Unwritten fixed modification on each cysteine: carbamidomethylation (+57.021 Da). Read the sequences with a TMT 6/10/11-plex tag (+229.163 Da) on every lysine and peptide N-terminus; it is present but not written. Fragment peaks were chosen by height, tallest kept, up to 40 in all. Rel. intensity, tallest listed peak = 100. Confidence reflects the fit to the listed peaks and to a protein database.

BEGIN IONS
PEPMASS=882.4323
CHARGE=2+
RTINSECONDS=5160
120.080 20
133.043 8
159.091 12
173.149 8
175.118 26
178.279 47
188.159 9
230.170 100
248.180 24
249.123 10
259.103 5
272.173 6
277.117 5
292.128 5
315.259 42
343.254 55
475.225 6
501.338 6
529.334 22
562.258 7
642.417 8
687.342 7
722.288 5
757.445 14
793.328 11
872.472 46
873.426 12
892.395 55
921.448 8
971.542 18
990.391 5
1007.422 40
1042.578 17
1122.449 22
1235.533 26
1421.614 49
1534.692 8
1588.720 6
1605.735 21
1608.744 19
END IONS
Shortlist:
1. IWLDDVACSGNER: very high
PTMs: only the fixed ones | Matched intensity: 75% | Bonds covered: 10 of 12 | Precursor neutral mass: 1762.850 Da | Order taken from the database: G10-E12
What each peak is: 230.170 is cleaved tag, 343.254 is b1, 892.395 is y8, 1421.614 is y12, 872.472 is b5, 315.259 is a1, 1007.422 is y9, 175.118 is y1, 1235.533 is y11, 529.334 is b2, 1122.449 is y10, 971.542 is b6, 1042.578 is b7, 757.445 is b4, 873.426 is precursor-H2O++, 159.091 is imm W, 793.328 is y7, 133.043 is imm C(cam), 642.417 is b3, 562.258 is y5, 501.338 is a2, 475.225 is y4, 722.288 is y6, 990.391 is y9-NH3, 259.103 is SGN internal

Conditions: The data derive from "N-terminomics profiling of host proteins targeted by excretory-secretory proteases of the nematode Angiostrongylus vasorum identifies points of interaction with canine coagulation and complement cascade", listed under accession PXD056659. Species in the dataset: Canis lupus familiaris and Angiostrongylus vasorum. Sample conditions: material: serum; health: healthy; tmt channels: Angiostrongylus vasorum ESP-treated and PBS control, 5 dogs each; extract: post-polymer N-terminal peptides (TAILS). Digestion was done with trypsin. Fragmentation: HCD; instrument: Orbitrap Fusion Lumos.